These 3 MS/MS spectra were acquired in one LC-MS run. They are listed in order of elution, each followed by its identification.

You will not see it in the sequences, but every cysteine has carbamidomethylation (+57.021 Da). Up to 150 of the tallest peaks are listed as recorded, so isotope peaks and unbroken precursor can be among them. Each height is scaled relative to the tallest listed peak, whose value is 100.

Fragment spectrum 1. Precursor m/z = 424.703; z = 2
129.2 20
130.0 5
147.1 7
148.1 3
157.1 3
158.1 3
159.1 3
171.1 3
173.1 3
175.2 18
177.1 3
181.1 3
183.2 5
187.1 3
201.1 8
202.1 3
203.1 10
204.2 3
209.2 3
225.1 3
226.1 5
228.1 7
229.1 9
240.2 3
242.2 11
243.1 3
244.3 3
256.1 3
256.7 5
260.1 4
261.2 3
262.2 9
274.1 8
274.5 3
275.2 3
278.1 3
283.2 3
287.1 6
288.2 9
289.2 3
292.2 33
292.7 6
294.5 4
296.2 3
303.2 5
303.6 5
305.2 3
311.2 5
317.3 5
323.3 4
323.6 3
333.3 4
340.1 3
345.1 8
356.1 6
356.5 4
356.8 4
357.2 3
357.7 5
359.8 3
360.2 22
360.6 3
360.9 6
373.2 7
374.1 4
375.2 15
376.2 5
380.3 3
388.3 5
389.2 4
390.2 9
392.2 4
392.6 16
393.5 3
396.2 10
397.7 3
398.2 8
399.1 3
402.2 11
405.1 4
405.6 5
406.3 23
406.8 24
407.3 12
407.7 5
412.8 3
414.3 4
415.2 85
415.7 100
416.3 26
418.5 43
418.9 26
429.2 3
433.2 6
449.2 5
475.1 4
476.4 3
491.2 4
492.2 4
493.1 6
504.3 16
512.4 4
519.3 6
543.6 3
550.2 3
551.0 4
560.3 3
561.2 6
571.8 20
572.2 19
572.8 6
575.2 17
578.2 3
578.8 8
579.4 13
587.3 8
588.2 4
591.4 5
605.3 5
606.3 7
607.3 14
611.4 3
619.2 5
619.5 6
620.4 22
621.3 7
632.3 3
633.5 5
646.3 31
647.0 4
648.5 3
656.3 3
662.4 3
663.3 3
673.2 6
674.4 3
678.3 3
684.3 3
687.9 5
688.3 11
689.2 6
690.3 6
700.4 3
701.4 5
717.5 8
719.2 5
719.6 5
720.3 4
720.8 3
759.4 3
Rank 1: MAAANGASR
Match probability: 99%
Peak annotations:
* 175.2 = y1 or a2
* 203.1 = b2
* 262.2 = y2
* 274.1 = b3
* 288.2 = y6^2
* 333.3 = y3
* 345.1 = b4
* 390.2 = y4
* 415.7 = p-H2O^2
* 504.3 = y5
* 575.2 = y6
* 587.3 = b7
* 646.3 = y7

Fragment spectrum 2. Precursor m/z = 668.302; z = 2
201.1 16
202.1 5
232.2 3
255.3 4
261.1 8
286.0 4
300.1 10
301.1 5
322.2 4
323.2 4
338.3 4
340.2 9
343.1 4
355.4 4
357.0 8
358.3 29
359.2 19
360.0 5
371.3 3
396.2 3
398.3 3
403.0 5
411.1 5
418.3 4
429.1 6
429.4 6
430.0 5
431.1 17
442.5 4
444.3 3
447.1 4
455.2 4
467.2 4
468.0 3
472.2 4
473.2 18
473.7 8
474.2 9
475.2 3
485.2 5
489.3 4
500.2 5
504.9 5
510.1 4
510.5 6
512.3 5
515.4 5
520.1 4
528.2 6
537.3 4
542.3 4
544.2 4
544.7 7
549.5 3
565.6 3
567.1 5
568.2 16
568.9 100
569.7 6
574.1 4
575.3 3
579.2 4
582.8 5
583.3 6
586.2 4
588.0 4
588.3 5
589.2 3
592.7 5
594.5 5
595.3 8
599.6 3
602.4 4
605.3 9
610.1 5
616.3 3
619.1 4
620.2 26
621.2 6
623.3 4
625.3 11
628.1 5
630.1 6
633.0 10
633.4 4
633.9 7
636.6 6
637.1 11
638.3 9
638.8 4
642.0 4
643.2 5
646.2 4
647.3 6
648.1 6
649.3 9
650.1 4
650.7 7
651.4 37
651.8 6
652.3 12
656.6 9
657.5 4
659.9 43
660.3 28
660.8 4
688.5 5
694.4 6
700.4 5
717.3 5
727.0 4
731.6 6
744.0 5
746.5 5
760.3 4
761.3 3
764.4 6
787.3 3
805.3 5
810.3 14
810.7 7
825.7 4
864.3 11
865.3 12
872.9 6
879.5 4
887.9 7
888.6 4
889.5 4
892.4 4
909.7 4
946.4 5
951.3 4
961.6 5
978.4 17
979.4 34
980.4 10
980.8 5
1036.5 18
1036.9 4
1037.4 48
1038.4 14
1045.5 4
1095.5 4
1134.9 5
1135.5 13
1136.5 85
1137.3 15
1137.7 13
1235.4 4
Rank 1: TVVGDDEFDPNK
Match probability: 99%
Peak annotations:
* 201.1 = b2
* 300.1 = b3
* 340.2 = y3-H2O
* 358.3 = y3
* 472.2 = b5
* 473.2 = y4
* 568.2 = y10^2
* 620.2 = y5
* 621.2 = y5+i
* 660.3 = p-NH3^2
* 864.3 = y7
* 978.4 = b9
* 979.4 = y8
* 980.4 = y8+i
* 1036.5 = y9
* 1135.5 = y10

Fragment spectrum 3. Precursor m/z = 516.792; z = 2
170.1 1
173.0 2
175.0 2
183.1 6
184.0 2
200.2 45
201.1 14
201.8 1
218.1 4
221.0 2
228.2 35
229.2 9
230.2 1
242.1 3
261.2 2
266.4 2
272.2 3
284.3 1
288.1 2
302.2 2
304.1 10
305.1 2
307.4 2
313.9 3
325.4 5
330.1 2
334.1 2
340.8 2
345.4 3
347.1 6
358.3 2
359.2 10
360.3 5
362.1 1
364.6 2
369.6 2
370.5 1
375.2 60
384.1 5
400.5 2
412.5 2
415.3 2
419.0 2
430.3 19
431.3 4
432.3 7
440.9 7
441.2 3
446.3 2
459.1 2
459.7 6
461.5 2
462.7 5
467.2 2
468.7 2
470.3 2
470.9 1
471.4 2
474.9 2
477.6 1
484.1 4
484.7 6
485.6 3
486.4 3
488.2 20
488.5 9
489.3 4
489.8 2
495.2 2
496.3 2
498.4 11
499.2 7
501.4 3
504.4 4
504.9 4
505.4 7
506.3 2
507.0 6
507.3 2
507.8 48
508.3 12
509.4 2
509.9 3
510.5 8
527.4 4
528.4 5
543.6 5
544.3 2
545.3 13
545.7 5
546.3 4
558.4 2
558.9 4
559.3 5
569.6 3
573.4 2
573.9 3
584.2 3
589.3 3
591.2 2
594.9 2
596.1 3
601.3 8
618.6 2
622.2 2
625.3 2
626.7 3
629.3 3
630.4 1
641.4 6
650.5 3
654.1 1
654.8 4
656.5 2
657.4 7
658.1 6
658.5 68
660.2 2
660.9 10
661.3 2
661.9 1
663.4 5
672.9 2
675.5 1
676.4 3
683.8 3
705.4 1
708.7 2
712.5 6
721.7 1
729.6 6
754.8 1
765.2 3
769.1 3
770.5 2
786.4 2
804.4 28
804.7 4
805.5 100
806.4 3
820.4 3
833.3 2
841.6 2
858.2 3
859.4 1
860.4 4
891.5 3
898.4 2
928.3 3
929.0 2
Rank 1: NLFGLLAER
Match probability: 99%
Peak annotations:
* 200.2 = a2
* 228.2 = b2
* 304.1 = y2
* 375.2 = y3 or b3
* 432.3 = b4
* 488.2 = y4
* 507.8 = p-H2O^2
* 545.3 = b5
* 601.3 = y5
* 658.5 = y6
* 729.6 = b7
* 805.5 = y7
* 806.4 = y7+i

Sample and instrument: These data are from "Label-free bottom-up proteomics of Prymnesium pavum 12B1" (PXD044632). Sample source (organism): Prymnesium parvum. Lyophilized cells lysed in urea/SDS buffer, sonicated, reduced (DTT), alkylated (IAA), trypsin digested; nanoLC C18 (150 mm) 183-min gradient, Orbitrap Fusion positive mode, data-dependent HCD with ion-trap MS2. Experimental condition: strain: 12B1; material: lyophilized cell pellet; extract: tryptic peptides (urea/SDS lysate). The proteins had been digested by trypsin. Fragmentation: CID; instrument: Orbitrap Fusion. Low-resolution MS/MS; allow 0.5 m/z on fragment masses.